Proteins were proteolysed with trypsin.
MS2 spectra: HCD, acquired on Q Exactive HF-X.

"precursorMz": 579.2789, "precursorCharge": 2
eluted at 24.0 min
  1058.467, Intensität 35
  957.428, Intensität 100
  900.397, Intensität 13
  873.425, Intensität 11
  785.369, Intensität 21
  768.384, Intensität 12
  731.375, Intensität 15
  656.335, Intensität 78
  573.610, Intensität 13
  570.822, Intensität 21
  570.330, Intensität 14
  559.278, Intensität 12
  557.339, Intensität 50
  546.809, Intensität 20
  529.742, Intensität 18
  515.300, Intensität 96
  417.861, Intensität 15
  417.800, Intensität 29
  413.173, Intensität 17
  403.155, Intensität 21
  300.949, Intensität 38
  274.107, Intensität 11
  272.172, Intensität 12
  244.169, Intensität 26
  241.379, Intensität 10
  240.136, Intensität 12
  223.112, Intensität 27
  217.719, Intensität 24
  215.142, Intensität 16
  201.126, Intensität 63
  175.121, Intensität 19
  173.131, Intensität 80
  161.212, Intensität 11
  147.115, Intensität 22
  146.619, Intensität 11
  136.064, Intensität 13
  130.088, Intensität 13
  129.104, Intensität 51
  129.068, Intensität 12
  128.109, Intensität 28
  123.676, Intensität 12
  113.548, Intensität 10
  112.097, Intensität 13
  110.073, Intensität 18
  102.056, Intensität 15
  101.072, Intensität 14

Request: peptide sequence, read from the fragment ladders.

Given a precursor m/z of 579.2789 and a charge of 2+, the neutral mass equals 1156.543 Da.

For the y series, read from the C-terminus and start from water plus a proton (19.018):
y1 147.115: +128.097 = K
y2 244.169: +97.054 = P
y ion 559.278: +315.109 = a gap, perhaps E + W
y ion 656.335: +97.057 = P
y ion 785.369: +129.034 = E
y ion 900.397: +115.028 = D
y ion 957.428: +57.031 = G
y ion 1058.467: +101.039 = T
From the final y ion to the full peptide (MH+): 99.08 = V

These singly charged ions give only part of the sequence: VTGDEP[315.109 Da]PK.

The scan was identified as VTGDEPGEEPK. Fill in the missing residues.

- GEE: calculated 315.107, observed 315.109
Whole peptide: calculated 1156.525 Da, measured 1156.543.

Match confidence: 99%
Annotated peaks: 102.056 -> immonium E, 129.104 -> y1-H2O, 130.088 -> y1-NH3, 147.115 -> y1, 173.131 -> a2, 201.126 -> b2, 240.136 -> b3-H2O, 244.169 -> y2, 274.107 -> internal TGD, 413.173 -> internal EPGE, 529.742 -> y10^2, 559.278 -> y5, 656.335 -> y6, 785.369 -> y7, 900.397 -> y8, 957.428 -> y9, 1058.467 -> y10